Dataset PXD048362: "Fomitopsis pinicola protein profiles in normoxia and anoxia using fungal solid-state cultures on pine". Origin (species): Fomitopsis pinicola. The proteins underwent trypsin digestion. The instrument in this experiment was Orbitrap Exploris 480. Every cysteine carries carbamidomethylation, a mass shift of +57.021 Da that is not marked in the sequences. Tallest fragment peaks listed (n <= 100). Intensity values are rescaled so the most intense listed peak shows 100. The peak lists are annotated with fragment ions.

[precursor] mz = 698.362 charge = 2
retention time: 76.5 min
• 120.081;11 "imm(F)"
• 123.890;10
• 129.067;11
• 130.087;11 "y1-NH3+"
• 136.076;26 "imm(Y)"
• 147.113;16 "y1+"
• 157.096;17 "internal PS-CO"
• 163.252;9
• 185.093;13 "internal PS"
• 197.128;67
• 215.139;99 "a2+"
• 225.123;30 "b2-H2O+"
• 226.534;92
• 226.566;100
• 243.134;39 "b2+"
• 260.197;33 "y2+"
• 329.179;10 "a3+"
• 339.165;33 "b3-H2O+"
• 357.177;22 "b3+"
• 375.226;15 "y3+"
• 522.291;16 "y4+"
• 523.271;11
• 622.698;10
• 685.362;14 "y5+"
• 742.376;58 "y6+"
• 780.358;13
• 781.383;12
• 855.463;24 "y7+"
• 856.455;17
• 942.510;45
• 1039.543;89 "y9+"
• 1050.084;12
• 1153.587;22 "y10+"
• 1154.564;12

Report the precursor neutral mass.
Take the m/z, subtract 1.00728, multiply what remains by 2, and you get 1394.709 Da.

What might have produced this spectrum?
1) ELNPSIGYFDLK [99%]